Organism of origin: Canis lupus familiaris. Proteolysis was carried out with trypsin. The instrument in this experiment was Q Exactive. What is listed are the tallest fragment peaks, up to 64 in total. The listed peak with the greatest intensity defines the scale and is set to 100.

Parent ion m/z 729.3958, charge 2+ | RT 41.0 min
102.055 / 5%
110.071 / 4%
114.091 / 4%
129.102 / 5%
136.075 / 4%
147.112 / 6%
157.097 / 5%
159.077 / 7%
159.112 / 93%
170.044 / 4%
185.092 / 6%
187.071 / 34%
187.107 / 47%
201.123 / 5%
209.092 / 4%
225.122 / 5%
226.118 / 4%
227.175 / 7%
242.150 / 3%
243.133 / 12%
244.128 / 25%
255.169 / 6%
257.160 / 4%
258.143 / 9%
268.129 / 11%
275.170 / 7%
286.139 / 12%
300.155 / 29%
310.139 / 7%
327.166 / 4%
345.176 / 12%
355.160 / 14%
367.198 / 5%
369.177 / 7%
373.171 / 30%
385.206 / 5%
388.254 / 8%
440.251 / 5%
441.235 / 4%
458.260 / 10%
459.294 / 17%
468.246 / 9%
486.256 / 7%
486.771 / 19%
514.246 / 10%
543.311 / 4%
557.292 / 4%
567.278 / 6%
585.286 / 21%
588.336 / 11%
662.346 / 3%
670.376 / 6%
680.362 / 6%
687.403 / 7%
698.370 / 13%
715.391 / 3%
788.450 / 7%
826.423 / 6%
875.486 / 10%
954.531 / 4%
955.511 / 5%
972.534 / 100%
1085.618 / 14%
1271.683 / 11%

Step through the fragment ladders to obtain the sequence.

The precursor at m/z 729.3958, charge 2+, has a neutral mass of 1456.777 Da.

The y series goes from the C-terminus, and its starting value is water plus a proton (19.018):
y1 147.112: +128.094 = K
y2 275.170: +128.058 = Q
y3 388.254: +113.084 = L/I
y4 459.294: +71.040 = A
y5 588.336: +129.042 = E
y6 687.403: +99.067 = V
y7 788.450: +101.047 = T
y8 875.486: +87.036 = S
y9 972.534: +97.048 = P
y10 1085.618: +113.084 = L/I
y? 1271.683: +186.065 = a mass that would fit W, or A + D, or E + G
Difference between MH+ and the last y ion: 186.10 = a mass that would fit S + V

b series, read from the N-terminus, beginning at a proton (1.007):
b2 187.107: +186.100 = a mass that would fit S + V
b3 244.128: +57.021 = G
b4 373.171: +129.043 = E
b5 486.256: +113.085 = L/I

Sequence with mass gaps: [186.100]GELPSTVEALQK. Mass does not tell L from I, so L stands for either.

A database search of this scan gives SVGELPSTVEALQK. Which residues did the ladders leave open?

SV weighs 186.100, for the gap of 186.100.
Whole peptide: calculated 1456.777 Da, measured 1456.777.

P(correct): 99%
Fragment annotation: 147.112 [y1] | 275.170 [y2] | 388.254 [y3] | 459.294 [y4] | 588.336 [y5] | 687.403 [y6] | 788.450 [y7] | 875.486 [y8] | 972.534 [y9] | 486.771 [y9^2] | 1085.618 [y10] | 543.311 [y10^2] | 1271.683 [y12] | 187.107 [b2] | 244.128 [b3] | 373.171 [b4] | 486.256 [b5] | 129.102 [y1-H2O] | 257.160 [y2-H2O] | 258.143 [y2-NH3] | 670.376 [y6-NH3] | 954.531 [y9-H2O] | 955.511 [y9-NH3] | 226.118 [b3-H2O] | 355.160 [b4-H2O] | 468.246 [b5-H2O] | 159.112 [a2] | 345.176 [a4] | 458.260 [a5] | 157.097 [internal VG] | 159.077 [internal GE-CO] | 185.092 [internal PS] | 187.071 [internal GE] | 201.123 [internal TV] | 225.122 [internal EL-H2O] | 242.150 [internal LQ] | 243.133 [internal EL] | 268.129 [internal VGE-H2O] | 286.139 [internal VGE] | 300.155 [internal GEL] | 385.206 [internal PSTV] | 514.246 [internal PSTVE] | 585.286 [internal PSTVEA] | 102.055 [imm E]